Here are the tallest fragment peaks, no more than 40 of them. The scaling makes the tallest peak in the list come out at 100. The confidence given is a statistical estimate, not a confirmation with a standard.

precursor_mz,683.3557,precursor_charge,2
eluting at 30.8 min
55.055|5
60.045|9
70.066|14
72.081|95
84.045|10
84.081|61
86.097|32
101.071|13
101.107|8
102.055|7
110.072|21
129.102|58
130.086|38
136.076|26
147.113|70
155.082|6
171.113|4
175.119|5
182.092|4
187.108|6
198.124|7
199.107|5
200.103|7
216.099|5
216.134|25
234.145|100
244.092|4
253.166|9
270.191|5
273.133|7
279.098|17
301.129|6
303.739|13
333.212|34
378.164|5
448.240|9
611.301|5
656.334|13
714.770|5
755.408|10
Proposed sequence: LREQEVYDVSK
Conf.: 99%
Mods: none
Formula: C59H96N16O21
Intensity explained: 85%
Cleavages seen: 7 of 10
Measured neutral mass: 1364.697 Da
Order not shown by the fragments: L1-R2, E3-E5
Annotated peaks:
ion	m/z
y1	147.113
y2	234.145
y3	333.212
y4	448.240
y5	611.301
b2	270.191
b5	656.334
b6	755.408
y1-H2O	129.102
y1-NH3	130.086
y2-H2O	216.134
b2-NH3	253.166
internal VS	187.108
internal YD	279.098
internal VYD	378.164
immonium S	60.045
immonium V	72.081
immonium E-H2O	84.045
immonium K-NH3	84.081
immonium L/I	86.097
immonium Q	101.071
immonium K	101.107
immonium E	102.055
immonium Y	136.076

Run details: The sample comes from Fructobacillus tropaeoli. Recorded for this sample: strain: CRL 2034; material: cell-free extract; medium: MRSf; time: 24 h growth; extract: size-exclusion chromatography selenium peak fraction, trypsin digest. Proteolysis: trypsin. Fragmentation by HCD; spectra measured on Q Exactive HF.